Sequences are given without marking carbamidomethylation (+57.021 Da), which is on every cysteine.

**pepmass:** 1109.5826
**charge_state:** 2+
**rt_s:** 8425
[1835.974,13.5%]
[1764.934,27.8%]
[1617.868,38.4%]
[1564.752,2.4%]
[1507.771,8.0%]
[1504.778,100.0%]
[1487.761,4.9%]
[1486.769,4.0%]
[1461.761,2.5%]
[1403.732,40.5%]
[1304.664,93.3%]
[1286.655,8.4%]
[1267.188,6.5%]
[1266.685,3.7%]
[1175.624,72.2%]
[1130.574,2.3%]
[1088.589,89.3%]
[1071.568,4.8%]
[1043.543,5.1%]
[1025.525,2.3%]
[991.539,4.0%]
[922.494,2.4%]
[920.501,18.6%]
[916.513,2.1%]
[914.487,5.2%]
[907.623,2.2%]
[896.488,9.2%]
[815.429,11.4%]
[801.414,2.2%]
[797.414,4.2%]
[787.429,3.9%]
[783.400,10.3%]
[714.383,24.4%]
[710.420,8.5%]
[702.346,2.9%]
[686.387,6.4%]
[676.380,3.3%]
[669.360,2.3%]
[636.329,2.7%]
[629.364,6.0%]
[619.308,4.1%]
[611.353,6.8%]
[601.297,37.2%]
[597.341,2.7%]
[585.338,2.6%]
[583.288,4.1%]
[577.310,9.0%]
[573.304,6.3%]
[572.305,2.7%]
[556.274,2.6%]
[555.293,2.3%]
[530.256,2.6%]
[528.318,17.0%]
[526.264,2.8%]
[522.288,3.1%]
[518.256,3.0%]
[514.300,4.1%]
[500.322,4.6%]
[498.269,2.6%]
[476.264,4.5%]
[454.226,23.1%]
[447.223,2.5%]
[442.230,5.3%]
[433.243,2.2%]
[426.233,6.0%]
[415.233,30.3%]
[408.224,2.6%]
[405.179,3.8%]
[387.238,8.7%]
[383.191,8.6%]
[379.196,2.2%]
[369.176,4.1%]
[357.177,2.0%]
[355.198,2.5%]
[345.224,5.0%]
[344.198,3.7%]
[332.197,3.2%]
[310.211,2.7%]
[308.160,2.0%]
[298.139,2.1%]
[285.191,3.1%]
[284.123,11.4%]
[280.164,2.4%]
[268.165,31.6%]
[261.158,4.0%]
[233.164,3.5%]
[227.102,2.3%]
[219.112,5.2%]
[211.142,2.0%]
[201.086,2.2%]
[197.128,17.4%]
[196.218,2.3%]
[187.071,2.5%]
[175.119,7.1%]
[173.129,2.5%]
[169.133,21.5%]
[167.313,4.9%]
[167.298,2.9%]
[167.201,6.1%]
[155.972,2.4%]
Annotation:
175.119: y1
345.224: y3
476.264: y4
577.310: y5
676.380: y6
920.501: y8
991.539: y9
1088.589: y10
1175.624: y11
1304.664: y12
1403.732: y13
1504.778: y14
1617.868: y15
1764.934: y16
1835.974: y17
187.071: b2
284.123: b3
383.191: b4
454.226: b5
601.297: b6
714.383: b7
815.429: b8
914.487: b9
1043.543: b10
1130.574: b11
1071.568: y10-NH3
1286.655: y12-H2O
1486.769: y14-H2O
1487.761: y14-NH3
583.288: b6-H2O
797.414: b8-H2O
896.488: b9-H2O
1025.525: b10-H2O
355.198: a4
426.233: a5
573.304: a6
686.387: a7
787.429: a8
169.133: internal PV-CO
197.128: internal PV
219.112: internal AF
227.102: internal EP
233.164: internal FI-CO
261.158: internal FI
268.165: internal PVA
332.197: internal AFI
344.198: internal PFV
415.233: internal PVAF
433.243: internal AFIT
528.318: internal PVAFI
629.364: internal PVAFIT
Proposed sequence: GEPVAFITVESPAPFVTMGLR (99%)
Modified residues: none
Precursor mass error: +0.1 ppm
Share of listed intensity explained: 83%
Backbone bonds with an ion: 17 of 20
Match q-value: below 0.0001
Measured neutral mass: 2217.151 Da

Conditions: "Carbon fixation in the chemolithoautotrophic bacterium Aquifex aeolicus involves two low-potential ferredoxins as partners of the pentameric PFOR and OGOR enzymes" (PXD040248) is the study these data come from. Sample organism: Aquifex aeolicus. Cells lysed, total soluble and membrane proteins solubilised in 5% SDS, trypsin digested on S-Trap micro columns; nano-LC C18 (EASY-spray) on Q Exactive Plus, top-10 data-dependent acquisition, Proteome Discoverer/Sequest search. Sample conditions: strain: VF5; material: cells; medium: SME mineral medium with H2/CO2 and thiosulfate; time: late exponential phase; extract: soluble fraction. Protease for the digest: trypsin. Spectra were acquired by HCD fragmentation.